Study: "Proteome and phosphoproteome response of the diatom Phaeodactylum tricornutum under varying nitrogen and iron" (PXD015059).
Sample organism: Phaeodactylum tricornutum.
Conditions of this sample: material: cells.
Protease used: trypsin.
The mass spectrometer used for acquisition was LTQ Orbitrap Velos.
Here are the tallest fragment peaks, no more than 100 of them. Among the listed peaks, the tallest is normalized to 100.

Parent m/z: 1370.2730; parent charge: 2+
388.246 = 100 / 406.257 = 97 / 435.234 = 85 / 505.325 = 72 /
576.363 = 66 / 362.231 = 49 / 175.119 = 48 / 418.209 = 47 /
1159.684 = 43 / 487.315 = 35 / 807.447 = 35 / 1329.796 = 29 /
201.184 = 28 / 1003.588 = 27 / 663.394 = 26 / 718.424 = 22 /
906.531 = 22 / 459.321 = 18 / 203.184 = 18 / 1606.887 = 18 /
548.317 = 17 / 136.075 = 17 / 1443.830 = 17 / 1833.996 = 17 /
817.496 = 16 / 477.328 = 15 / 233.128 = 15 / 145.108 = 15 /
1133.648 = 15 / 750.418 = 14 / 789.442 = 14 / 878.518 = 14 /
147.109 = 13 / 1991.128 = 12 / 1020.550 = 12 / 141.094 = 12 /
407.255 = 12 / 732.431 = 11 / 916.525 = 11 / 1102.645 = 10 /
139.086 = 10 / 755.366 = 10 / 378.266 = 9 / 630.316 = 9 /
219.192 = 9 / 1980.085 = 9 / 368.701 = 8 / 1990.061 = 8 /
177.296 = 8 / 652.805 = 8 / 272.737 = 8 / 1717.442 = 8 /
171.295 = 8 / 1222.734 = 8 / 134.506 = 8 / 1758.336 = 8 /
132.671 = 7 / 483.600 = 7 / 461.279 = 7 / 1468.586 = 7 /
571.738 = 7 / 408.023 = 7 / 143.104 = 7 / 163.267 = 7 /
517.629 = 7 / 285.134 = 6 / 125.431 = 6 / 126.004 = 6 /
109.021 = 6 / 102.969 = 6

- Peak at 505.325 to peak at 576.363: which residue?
  Gap: 71.038 | Match: alanine (A) | Residue mass: 71.037

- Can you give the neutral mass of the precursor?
  The calculation (m/z − 1.00728) × 2 returns 2738.531 Da.

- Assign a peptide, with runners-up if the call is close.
  (itraq8)-TVASSGVGGLYNGIGVSVVGIIPYR
Posterior probability: 99%
Other contenders: none

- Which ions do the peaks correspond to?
  136.075 imm. Y; 175.119 y1; 378.266 a1; 406.257 b1; 418.209 y3-NH3; 435.234 y3; 477.328 a2; 487.315 b2-H2O; 505.325 b2; 548.317 y4; 576.363 b3; 663.394 b4; 718.424 y6; 732.431 b5-H2O; 750.418 b5; 789.442 b6-H2O; 807.447 b6; 817.496 y7; 878.518 a7; 906.531 b7; 1003.588 y9; 1020.550 b9; 1102.645 y10; 1133.648 b10; 1159.684 y11; 1329.796 y13; 1443.830 y14; 1606.887 y15; 1833.996 y18

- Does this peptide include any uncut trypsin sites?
  No, none.

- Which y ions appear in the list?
  y1, y3, y4, y6, y7, y9, y10, y11, y13, y14, y15 and y18.